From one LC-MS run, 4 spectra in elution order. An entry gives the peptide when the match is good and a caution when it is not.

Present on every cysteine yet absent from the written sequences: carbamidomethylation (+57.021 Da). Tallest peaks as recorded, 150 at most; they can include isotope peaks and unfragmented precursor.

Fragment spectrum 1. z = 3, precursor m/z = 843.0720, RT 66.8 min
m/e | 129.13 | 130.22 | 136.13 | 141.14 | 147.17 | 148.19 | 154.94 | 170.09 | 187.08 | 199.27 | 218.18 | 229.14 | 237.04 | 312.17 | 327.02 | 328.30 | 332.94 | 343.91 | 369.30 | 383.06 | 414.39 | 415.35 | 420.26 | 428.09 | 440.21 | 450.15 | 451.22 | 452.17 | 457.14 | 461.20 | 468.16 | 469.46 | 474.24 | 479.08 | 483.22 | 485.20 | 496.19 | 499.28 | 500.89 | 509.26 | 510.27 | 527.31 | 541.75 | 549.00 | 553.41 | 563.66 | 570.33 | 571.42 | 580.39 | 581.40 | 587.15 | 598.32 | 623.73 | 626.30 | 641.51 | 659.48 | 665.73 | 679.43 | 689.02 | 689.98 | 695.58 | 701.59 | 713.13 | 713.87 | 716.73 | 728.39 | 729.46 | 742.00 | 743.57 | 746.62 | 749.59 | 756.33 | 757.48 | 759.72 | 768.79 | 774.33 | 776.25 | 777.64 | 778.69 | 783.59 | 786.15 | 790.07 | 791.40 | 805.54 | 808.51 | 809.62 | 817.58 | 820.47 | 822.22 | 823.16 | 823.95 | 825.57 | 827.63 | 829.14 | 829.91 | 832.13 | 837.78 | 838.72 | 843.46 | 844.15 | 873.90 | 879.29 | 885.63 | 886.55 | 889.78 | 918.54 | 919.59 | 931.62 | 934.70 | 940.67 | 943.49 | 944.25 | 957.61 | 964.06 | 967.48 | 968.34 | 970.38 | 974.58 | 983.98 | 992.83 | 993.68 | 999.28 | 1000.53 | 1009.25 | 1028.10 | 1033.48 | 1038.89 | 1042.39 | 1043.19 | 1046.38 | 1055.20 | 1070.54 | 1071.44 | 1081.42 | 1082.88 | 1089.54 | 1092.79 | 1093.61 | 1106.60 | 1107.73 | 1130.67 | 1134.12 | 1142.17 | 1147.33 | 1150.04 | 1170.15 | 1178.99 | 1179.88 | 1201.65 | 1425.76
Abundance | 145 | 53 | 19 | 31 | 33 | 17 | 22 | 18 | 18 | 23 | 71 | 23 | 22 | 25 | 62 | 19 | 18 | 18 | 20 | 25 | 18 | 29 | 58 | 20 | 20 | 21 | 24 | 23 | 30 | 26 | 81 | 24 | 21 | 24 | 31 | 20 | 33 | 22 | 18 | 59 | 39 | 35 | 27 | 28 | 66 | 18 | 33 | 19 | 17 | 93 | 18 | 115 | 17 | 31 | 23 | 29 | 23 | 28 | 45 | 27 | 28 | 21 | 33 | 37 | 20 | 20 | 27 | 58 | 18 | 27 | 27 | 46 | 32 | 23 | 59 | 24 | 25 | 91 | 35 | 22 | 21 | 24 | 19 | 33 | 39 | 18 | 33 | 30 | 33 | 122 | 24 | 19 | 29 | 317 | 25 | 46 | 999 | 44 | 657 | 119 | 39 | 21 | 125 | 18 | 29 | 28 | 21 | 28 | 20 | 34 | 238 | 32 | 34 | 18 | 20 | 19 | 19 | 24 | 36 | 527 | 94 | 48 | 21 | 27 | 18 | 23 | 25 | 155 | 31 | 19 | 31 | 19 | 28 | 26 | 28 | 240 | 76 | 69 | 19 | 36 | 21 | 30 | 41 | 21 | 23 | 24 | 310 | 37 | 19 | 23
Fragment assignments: 147.17 is y1 | 218.18 is y2 | 420.26 is y4 | 820.47 is y8 | 777.64 is y14(2+) | 885.63 is y16(2+) | 992.83 is y18(2+) | 1042.39 is y19(2+) | 1178.99 is y22(2+) | 229.14 is b2 | 129.13 is y1-H2O
Candidates, best first:
* K[+43.0058]GDTVVDTDEYIRDGATVEAMAK	65%
* [+43.0058]-KGDTVVDTDEYIRDGATVEAMAK	15%

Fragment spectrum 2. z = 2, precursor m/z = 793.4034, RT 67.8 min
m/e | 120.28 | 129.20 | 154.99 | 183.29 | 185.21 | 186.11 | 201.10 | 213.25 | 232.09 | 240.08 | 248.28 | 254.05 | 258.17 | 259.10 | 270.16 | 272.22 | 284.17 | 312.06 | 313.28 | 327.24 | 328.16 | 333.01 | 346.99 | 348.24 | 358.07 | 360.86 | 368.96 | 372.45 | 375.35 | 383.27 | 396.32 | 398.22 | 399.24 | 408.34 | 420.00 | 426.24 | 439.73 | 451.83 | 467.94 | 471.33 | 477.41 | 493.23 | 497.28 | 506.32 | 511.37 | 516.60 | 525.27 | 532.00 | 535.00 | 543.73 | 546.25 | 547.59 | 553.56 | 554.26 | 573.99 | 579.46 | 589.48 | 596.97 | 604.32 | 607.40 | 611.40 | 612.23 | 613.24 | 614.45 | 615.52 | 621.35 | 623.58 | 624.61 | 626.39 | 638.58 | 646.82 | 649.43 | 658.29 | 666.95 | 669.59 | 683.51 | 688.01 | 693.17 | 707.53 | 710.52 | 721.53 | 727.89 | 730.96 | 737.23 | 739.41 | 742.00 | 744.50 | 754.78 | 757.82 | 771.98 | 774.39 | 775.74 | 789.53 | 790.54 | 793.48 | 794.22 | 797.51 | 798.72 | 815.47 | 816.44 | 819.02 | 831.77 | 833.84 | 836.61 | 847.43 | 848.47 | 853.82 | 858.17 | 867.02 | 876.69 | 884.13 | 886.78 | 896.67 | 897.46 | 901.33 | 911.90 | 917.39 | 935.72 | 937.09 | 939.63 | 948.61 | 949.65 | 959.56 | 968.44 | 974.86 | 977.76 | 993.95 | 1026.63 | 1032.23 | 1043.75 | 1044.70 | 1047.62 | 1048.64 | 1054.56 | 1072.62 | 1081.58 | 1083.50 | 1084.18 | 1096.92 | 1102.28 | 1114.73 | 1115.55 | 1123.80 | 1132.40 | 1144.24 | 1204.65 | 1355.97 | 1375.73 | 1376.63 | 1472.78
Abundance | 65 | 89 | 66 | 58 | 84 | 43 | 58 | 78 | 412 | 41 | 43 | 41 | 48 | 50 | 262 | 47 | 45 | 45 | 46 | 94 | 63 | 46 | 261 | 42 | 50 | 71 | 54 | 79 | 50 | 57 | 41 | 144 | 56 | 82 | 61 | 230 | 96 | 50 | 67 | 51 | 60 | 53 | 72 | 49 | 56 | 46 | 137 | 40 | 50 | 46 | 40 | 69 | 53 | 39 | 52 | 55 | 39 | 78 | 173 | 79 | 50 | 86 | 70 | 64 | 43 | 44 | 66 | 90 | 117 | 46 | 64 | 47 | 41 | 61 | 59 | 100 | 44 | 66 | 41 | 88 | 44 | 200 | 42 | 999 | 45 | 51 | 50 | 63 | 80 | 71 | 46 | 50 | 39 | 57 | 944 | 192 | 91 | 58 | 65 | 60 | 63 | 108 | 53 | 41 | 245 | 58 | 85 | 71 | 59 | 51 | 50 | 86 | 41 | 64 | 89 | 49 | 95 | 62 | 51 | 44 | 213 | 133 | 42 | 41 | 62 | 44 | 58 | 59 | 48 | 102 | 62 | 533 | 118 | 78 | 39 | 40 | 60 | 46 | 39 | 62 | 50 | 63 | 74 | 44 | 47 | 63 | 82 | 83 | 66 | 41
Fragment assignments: 232.09 is y2 | 346.99 is y3 | 604.32 is y6 | 790.54 is y7 | 847.43 is y8 | 948.61 is y9 | 1047.62 is y10 | 1375.73 is y14 | 1472.78 is y15 | 737.23 is y15(2+) | 383.27 is b4 | 739.41 is b8 | 727.89 is y15-H2O(2+) | 511.37 is a6 | 848.47 is y8 M+1 | 949.65 is y9 M+1 | 1048.64 is y10 M+1 | 1376.63 is y14 M+1
Candidates, best first:
* IPGDGVVTGWGTVN[+0.9840]GR	99%
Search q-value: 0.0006

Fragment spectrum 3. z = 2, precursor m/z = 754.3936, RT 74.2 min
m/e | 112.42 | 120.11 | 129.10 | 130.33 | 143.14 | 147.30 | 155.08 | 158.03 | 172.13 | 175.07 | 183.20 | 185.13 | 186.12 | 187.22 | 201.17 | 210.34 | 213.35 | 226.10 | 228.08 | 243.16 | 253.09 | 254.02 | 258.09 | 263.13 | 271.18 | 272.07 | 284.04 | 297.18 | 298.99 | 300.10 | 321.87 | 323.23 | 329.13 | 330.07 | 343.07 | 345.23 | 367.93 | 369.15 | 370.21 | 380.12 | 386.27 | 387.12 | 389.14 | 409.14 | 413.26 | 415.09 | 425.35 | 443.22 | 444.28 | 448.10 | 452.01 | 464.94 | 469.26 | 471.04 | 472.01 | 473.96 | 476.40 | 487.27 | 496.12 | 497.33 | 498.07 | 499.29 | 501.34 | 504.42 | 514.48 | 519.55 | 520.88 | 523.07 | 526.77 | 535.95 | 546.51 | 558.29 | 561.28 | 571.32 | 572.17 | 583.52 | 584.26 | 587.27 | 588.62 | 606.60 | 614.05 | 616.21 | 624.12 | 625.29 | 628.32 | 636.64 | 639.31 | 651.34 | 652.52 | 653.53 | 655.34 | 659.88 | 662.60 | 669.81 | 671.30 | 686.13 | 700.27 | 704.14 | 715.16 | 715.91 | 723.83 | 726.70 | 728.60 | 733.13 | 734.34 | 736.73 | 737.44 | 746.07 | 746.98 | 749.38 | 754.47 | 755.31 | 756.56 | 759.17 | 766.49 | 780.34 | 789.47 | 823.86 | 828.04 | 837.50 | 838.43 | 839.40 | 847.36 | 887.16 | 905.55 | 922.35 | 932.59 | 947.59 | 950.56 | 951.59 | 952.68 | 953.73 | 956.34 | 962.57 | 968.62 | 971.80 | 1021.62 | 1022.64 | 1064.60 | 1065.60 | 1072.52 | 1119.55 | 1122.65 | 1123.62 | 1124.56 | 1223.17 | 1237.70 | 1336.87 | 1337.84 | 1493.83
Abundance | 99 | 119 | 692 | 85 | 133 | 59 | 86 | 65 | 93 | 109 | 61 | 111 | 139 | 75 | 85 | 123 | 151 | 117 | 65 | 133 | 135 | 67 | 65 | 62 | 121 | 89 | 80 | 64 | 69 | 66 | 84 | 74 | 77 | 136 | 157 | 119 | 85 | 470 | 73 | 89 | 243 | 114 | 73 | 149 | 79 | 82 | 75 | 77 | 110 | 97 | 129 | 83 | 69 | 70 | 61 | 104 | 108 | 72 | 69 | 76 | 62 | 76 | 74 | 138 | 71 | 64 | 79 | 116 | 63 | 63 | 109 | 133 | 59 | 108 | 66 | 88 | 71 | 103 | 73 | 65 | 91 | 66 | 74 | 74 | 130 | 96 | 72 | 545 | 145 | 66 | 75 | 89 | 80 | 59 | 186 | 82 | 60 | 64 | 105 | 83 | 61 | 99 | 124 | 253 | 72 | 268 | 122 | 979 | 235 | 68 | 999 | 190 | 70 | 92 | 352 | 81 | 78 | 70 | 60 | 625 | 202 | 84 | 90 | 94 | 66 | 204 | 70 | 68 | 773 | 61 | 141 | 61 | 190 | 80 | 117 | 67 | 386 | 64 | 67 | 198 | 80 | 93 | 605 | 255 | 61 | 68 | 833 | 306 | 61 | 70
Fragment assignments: 175.07 is y1 | 651.34 is y5 | 766.49 is y6 | 837.50 is y7 | 950.56 is y8 | 1021.62 is y9 | 1122.65 is y10 | 1237.70 is y11 | 1336.87 is y12 | 172.13 is b1 | 271.18 is b2 | 386.27 is b3 | 487.27 is b4 | 558.29 is b5 | 671.30 is b6 | 749.38 is y6-NH3 | 932.59 is y8-H2O | 469.26 is b4-H2O | 952.68 is b9-H2O | 243.16 is a2 | 120.11 is immonium F | 652.52 is y5 M+1 | 838.43 is y7 M+1 | 951.59 is y8 M+1 | 953.73 is b9-H2O M+1 | 1022.64 is y9 M+1 | 1123.62 is y10 M+1 | 1337.84 is y12 M+1
Candidates, best first:
* [+43.0058]-KVDTALADLEFSR	85%
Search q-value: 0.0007

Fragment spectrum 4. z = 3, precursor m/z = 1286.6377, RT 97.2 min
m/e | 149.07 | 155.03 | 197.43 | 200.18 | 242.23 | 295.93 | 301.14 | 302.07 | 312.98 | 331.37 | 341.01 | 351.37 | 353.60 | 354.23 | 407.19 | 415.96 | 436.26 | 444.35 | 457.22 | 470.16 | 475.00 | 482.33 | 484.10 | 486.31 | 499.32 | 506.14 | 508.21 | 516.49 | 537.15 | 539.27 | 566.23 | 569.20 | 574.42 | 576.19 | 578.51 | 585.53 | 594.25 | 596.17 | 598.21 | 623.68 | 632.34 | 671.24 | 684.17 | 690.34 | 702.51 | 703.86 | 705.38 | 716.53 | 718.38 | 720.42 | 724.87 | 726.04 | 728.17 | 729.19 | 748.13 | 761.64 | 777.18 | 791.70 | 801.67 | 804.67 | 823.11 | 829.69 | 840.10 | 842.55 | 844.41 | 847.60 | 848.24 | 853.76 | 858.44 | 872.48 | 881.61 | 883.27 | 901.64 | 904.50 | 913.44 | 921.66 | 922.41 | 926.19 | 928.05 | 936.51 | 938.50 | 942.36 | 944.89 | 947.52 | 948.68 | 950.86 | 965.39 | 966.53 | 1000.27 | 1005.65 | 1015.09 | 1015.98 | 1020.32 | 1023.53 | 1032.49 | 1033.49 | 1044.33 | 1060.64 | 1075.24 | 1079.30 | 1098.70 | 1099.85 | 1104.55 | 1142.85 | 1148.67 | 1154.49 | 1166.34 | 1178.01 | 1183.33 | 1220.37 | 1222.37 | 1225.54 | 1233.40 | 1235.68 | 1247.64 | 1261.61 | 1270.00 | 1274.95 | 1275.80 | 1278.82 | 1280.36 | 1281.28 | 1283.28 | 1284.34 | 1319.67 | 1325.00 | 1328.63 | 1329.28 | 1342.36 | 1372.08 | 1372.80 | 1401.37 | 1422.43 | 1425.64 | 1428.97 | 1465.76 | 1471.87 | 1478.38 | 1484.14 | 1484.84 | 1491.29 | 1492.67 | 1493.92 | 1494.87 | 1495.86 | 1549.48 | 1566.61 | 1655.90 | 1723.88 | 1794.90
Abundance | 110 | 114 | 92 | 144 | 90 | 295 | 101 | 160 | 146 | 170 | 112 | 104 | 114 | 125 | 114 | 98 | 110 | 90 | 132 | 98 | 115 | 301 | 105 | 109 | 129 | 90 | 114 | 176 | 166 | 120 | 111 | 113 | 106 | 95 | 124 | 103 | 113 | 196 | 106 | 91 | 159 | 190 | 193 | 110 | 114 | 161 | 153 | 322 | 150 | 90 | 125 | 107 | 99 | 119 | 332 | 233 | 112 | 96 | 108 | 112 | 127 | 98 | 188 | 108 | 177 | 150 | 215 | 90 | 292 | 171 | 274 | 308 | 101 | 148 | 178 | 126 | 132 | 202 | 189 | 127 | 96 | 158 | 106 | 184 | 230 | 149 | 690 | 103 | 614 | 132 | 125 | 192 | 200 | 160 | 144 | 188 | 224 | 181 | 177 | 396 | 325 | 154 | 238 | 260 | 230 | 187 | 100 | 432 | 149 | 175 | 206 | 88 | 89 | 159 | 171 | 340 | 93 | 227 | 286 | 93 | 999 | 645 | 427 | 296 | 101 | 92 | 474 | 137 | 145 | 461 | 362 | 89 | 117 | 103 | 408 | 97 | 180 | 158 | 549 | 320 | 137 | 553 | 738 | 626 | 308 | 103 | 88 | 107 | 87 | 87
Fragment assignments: 1471.87 is y15 | 1794.90 is y18 | 1000.27 is y20(2+) | 1142.85 is y23(2+) | 1178.01 is y24(2+) | 1235.68 is y25(2+) | 1328.63 is y27(2+) | 1372.08 is y28(2+) | 1428.97 is y29(2+) | 1492.67 is y30(2+) | 1549.48 is y31(2+) | 200.18 is b2 | 499.32 is b5 | 1032.49 is b20(2+) | 1465.76 is b29(2+) | 1023.53 is y10-H2O or b20-H2O(2+)
Candidates, best first:
* QALGEDFIQLSGEDATALGFN[+0.9840]AHGGVGCISVVSNVAPR	55%

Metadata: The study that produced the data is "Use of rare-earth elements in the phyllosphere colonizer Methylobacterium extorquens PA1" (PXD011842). The sample derives from Methylorubrum extorquens PA1. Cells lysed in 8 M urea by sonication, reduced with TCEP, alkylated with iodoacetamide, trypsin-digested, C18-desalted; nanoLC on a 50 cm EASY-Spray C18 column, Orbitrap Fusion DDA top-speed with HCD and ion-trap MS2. Recorded for this sample: strain: PA1; material: bacterial cells. The proteins had been digested by trypsin. Acquisition details: instrument Orbitrap Fusion, fragmentation HCD. Fragment tolerance: 0.5 m/z.